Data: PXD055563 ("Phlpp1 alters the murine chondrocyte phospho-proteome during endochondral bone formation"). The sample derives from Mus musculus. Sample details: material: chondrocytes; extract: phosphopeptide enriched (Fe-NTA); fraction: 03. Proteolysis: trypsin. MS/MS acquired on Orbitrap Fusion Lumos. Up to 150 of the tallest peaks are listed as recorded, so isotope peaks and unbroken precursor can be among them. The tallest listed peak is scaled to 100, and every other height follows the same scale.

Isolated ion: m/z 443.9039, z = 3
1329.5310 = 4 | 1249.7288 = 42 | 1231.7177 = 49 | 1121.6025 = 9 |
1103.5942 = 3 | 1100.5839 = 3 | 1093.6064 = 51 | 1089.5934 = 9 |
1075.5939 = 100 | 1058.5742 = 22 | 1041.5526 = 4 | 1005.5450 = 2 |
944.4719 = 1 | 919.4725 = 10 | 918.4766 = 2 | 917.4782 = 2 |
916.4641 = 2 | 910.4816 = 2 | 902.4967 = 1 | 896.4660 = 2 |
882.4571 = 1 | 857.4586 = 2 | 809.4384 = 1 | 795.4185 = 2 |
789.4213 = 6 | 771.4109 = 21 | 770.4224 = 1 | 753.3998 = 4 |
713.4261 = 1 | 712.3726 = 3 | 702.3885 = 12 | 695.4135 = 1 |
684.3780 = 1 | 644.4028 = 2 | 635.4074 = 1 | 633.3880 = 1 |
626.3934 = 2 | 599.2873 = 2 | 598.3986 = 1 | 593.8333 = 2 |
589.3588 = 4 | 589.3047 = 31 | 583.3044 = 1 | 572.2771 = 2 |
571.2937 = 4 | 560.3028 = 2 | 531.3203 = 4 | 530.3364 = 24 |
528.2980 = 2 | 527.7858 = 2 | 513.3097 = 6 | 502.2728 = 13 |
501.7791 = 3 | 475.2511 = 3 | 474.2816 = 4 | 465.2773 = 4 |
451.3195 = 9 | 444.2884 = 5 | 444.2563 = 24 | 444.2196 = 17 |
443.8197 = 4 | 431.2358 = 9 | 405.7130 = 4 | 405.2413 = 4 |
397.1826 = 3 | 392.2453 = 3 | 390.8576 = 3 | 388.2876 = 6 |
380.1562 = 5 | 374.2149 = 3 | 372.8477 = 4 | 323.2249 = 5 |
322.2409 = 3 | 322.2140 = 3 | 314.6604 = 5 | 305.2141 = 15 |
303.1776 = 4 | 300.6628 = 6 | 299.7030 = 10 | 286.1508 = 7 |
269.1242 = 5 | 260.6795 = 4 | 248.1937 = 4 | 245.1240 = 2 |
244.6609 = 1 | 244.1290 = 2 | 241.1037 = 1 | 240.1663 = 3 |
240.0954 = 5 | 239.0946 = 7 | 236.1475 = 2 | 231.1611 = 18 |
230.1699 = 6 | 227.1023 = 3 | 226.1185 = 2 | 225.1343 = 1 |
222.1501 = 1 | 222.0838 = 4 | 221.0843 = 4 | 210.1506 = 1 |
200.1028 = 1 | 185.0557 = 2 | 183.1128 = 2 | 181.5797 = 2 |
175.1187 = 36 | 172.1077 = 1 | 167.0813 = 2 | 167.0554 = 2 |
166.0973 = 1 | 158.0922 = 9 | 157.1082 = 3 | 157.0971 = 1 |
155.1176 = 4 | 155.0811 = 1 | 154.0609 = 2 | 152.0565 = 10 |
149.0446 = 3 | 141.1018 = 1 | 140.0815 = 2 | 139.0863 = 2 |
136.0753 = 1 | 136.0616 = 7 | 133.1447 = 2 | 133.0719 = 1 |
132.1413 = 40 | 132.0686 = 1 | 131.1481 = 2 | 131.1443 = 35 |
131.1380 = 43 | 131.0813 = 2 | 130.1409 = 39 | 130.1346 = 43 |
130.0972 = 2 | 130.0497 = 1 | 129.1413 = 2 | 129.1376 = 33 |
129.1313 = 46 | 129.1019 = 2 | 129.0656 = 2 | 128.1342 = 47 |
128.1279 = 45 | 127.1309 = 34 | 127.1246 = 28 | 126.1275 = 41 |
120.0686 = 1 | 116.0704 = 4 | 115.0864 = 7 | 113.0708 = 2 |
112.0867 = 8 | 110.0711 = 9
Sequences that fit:
* (tmtpro)-RS(ph)ISAQQR | secure, 99%
Chemical formula: C45[13C]7H94N17[15N]2O19P
Theoretical neutral mass: 1328.6887 Da
Error: +0.9 ppm
Protein: Rho guanine nucleotide exchange factor 40 (Arhgef40, Q3UPH7)
Protein positions: 1079-1086
Neutral mass: 1328.690 Da
Fragment assignments:
Imm-R-NH3 112.0867
reporter ion 126.1275
reporter ion 127.1246
reporter ion 127.1309
reporter ion 128.1279
reporter ion 128.1342
reporter ion 129.1313
reporter ion 129.1376
reporter ion 129.1413
reporter ion 130.1346
reporter ion 130.1409
reporter ion 131.1380
reporter ion 131.1443
reporter ion 131.1481
reporter ion 132.1413
reporter ion 133.1447
y1-H2O 157.1082
y1-NH3 158.0922
y1 175.1187
b1(2+) 231.1611
y2-NH3 286.1508
y2 303.1776
tag ion 305.2141
b2(2+) 314.6604
b3-H3PO4(2+) 322.2140
b4-H2O(2+) 405.7130
y3 431.2358
b6-H3PO4(2+) 465.2773
y4 502.2728
b2-H3PO4 530.3364
y5-H2O 571.2937
y5-NH3 572.2771
y5 589.3047
y6-H2O 684.3780
y6 702.3885
y7-H3PO4 771.4109